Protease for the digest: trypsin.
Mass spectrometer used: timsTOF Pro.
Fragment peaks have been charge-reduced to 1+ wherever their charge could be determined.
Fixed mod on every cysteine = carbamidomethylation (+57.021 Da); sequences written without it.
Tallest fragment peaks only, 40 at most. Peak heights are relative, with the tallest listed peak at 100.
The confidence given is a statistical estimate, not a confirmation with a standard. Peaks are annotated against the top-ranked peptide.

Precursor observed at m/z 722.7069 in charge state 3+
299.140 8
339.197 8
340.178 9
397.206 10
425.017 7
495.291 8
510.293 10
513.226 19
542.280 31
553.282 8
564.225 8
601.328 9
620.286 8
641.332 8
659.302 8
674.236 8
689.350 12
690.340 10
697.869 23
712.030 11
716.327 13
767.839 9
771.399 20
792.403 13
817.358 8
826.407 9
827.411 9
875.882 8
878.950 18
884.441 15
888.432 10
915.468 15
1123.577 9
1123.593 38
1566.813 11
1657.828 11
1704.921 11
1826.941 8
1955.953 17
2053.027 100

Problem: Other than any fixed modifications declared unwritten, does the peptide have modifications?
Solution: Modifications to report: none.

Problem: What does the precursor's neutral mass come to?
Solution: 2165.099 Da, where the mass equals 3 times (m/z − 1.00728).

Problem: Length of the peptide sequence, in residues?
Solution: Peptide length = 19 residues.

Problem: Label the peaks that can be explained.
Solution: 542.280 [y4], 689.350 [y5], 826.407 [y6], 1123.577 [y9], 697.869 [y12++], 771.399 [y13++], 1826.941 [y16], 1955.953 [y17], 2053.027 [y18], 510.293 [b5], 553.282 [y9-H2O++], 397.206 [PEAV internal], 659.302 [PEAVDF internal], 827.411 [y6 13C]

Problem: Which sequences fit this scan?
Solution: LPEAVDFGTLPSLHFVHMR
Estimated probability: 0.99

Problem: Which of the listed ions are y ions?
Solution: y4, y5, y6, y9, y12, y13, y16, y17 and y18.